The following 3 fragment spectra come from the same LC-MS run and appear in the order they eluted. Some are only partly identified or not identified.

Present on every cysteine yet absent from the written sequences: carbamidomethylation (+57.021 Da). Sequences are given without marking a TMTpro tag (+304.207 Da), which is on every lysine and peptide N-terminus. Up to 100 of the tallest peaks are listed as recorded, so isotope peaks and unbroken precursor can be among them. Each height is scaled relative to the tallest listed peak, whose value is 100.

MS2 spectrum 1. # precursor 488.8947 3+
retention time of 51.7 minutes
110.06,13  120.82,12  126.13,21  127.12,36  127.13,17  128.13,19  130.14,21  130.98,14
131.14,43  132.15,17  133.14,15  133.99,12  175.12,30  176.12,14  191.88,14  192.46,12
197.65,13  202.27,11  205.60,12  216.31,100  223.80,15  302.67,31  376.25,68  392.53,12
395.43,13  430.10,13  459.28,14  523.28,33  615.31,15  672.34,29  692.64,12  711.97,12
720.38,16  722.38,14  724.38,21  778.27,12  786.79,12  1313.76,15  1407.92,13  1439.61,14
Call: AM(ox)ATGSGS(ph)NLR
Confidence: 60%
Could also be: AM(ox)ATGS(ph)GSNLR (confidence 30%)
The site of the modification is ambiguous.
Ions assigned for the first candidate: 126.13 tag reporter, 127.12 tag reporter, 127.13 tag reporter, 128.13 tag reporter, 130.14 tag reporter, 131.14 tag reporter, 132.15 tag reporter, 133.14 tag reporter, 175.12 y1, 376.25 b1, 523.28 b2, 615.31 y6-H3PO4, 672.34 y7-H3PO4

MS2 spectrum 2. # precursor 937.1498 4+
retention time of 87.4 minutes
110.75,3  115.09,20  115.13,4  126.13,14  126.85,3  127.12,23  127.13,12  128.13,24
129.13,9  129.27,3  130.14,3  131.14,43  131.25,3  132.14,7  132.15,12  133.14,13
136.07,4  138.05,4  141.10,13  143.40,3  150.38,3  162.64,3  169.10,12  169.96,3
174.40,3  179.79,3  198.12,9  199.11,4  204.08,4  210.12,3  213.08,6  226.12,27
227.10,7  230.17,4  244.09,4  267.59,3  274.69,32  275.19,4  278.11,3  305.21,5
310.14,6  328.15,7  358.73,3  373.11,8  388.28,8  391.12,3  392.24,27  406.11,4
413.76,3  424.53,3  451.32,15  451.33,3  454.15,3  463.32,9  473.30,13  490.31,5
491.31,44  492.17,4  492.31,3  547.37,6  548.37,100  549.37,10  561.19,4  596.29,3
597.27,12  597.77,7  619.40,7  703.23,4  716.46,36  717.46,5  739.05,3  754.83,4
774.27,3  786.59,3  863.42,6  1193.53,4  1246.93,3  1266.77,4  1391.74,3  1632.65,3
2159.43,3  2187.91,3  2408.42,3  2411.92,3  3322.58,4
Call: SVPCDSNEANEM(ox)M(ox)PETSSGYS(ph)DPQPAPK
Confidence: 35%
Could also be: SVPCDSNEANEM(ox)M(ox)PETS(ph)SGYSDPQPAPK (confidence 15%); SVPCDSNEANEM(ox)M(ox)PETSS(ph)GYSDPQPAPK (confidence 15%); SVPCDSNEANEM(ox)M(ox)PET(ph)SSGYSDPQPAPK (confidence 10%)
The site of the modification is ambiguous.
Ions assigned for the first candidate: 126.13 tag reporter, 127.12 tag reporter, 127.13 tag reporter, 128.13 tag reporter, 129.13 tag reporter, 130.14 tag reporter, 131.14 tag reporter, 132.14 tag reporter, 132.15 tag reporter, 133.14 tag reporter, 136.07 imm. Y, 141.10 int. PA-CO, 169.10 int. PA, 198.12 int. PQ-CO, 199.11 int. PE-CO, 213.08 int. DP, 226.12 int. PQ, 227.10 int. PE, 244.09 int. NE, 274.69 y2²⁺, 275.19 y2²⁺ isotope, 305.21 intact tag, 310.14 int. PET-H2O, 328.15 int. PET, 358.73 y4²⁺, 373.11 int. PCD, 391.12 int. NEM(ox), 392.24 b1, 451.32 y1, 463.32 a2, 473.30 b2-H2O, 491.31 b2, 492.31 b2 isotope, 548.37 y2, 549.37 y2 isotope, 619.40 y3, 703.23 int. PCDSNE, 716.46 y4, 717.46 y4 isotope, 863.42 b5, 1193.53 b8

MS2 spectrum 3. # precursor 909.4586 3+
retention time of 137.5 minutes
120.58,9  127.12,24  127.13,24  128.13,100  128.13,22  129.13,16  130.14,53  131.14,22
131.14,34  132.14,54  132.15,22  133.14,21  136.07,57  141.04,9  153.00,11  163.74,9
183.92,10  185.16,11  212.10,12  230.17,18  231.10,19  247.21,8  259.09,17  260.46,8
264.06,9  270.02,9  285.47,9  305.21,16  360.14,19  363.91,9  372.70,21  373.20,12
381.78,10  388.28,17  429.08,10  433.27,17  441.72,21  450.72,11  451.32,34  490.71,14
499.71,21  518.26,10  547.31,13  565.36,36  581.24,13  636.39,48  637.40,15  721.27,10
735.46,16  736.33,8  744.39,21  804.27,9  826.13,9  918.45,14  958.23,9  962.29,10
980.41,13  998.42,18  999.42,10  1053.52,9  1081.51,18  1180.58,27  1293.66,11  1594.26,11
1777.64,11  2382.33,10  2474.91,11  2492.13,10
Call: QGGS(ph)QSSYVLQTEELVANK
Confidence: 95%
Elemental formula: C102[13C]14H191N26[15N]4O42P
Cleavages seen: 6 of 18
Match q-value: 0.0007
Residues the ladder does not order: S4-L15
Ions assigned: 127.12 tag reporter, 127.13 tag reporter, 128.13 tag reporter, 128.13 tag reporter, 129.13 tag reporter, 130.14 tag reporter, 131.14 tag reporter, 131.14 tag reporter, 132.14 tag reporter, 132.15 tag reporter, 133.14 tag reporter, 136.07 imm. Y, 231.10 int. TE, 259.09 int. EE, 305.21 intact tag, 360.14 int. TEE, 433.27 b1, 451.32 y1, 547.31 b3, 565.36 y2, 636.39 y3, 637.40 y3 isotope, 735.46 y4, 744.39 b5-H3PO4, 918.45 b7-H3PO4, 998.42 b7-H2O, 999.42 b7-H2O isotope, 1081.51 b8-H3PO4, 1180.58 b9-H3PO4, 1293.66 b10-H3PO4

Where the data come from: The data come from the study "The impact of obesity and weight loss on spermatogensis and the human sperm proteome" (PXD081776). organism=Homo sapiens. Obese participants were followed before and 3 and 6 months after bariatric surgery, and compared with normal-weight controls. Sperm and seminal fluid proteomes and phosphoproteomes were measured with TMT labelling. Sonication, trypsin digestion (S-trap), TMTpro labelling with global internal standard, Fe(III)-NTA phosphopeptide enrichment, high-pH fractionation, nanoLC (180 min gradient) on Q Exactive HF-X. The digesting enzyme was trypsin. The experiment used HCD for fragmentation.